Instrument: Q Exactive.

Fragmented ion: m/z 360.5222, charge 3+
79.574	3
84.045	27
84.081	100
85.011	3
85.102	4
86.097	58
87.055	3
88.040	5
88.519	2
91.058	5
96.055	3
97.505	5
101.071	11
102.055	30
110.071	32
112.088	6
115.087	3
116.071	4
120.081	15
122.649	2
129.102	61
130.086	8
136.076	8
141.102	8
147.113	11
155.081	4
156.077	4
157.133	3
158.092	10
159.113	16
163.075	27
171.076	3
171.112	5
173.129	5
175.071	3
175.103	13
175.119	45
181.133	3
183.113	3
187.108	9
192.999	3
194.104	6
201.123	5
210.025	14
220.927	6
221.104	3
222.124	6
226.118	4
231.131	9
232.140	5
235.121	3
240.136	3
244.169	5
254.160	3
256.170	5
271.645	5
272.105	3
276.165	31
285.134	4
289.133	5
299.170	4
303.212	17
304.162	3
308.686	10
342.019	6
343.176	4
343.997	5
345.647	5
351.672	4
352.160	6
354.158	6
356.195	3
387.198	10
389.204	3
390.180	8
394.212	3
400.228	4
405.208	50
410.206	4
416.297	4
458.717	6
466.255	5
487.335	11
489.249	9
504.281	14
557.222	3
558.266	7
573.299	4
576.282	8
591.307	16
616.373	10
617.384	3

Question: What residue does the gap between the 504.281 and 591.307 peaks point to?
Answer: Here the gap is 87.026, a match for serine (S) with its residue mass of 87.032.

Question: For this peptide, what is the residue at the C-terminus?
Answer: R (arginine).

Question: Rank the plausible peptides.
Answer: KC(+57.02)TVSVETR (high, 99%)

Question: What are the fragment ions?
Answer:
y1: 175.119
y2: 276.165
y3: 405.208
y4: 504.281
y5: 591.307
b2: 289.133
b3: 390.180
b4: 489.249
b5: 576.282
y1-NH3: 158.092
y3-H2O: 387.198
y3-H2O^2: 194.104
y5-H2O: 573.299
b2-NH3: 272.105
b5-H2O: 558.266
immonium E-H2O: 84.045
immonium K-NH3: 84.081
immonium E: 102.055
immonium R-NH3: 112.088

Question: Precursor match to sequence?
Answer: The calculated m/z equals 360.5220; accordingly, the error equals +0.6 ppm.

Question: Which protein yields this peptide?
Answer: Unconventional myosin-Id (MYO1D, O94832), residues 976 to 984.

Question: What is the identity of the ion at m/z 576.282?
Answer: Assignment for m/z 576.282: b5, i.e. the first 5 residues (KCTVS), charge 1+.